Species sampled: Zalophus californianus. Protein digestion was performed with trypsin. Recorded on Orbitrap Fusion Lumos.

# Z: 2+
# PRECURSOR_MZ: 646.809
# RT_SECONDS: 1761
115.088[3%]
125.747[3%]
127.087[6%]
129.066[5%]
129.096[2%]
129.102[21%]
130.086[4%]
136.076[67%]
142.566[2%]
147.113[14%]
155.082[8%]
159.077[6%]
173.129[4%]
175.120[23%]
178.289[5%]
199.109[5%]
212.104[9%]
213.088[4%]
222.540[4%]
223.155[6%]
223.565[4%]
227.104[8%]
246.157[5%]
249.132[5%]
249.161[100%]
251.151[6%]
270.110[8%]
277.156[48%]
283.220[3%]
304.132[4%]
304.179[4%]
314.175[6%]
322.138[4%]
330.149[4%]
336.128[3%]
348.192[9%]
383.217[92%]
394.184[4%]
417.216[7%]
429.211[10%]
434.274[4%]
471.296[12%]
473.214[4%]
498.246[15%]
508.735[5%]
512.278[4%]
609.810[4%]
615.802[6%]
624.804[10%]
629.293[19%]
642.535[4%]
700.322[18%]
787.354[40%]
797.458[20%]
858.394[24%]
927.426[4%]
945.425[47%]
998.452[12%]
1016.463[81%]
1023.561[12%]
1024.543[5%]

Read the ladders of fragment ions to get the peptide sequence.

The precursor is at m/z 646.809, its charge is 2+, and its neutral mass is 1291.603 Da.

The y series goes from the C-terminus, and its starting value is water plus a proton (19.018):
y1 175.120: +156.102 = R
y2 246.157: +71.037 = A
y3 383.217: +137.060 = H
y4 498.246: +115.029 = D
y6 700.322: +202.076 = a gap that could be A + M, or D + S, or T + T
y7 787.354: +87.032 = S
y8 858.394: +71.040 = A
y9 945.425: +87.031 = S
y10 1016.463: +71.038 = A
From the last y ion up to MH+: 276.15 = a gap that could be L/I + Y

Starting from a proton (1.007), the b series reads from the N-terminus:
b2 277.156: +276.149 = a gap that could be L/I + Y
b3 348.192: +71.036 = A

Combined: [276.149 Da]ASAS[202.076 Da]DHAR. These steps give only the mass of each gap.

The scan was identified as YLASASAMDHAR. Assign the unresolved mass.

- YL: calculated 276.147, observed 276.149
- AM: calculated 202.078, observed 202.076
Its calculated mass is 1291.598 Da, and the precursor gives 1291.603.

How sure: confident, 99%
Peak labels:
| m/z | ion |
|---|---|
| 175.12 | y1 |
| 246.16 | y2 |
| 383.22 | y3 |
| 498.25 | y4 |
| 700.32 | y6 |
| 787.35 | y7 |
| 394.18 | y7(2+) |
| 858.39 | y8 |
| 945.43 | y9 |
| 473.21 | y9(2+) |
| 1016.46 | y10 |
| 508.74 | y10(2+) |
| 277.16 | b2 |
| 348.19 | b3 |
| 998.45 | y10-H2O |
| 417.22 | b4-H2O |
| 249.16 | a2 |
| 159.08 | internal AS |
| 136.08 | imm(Y) |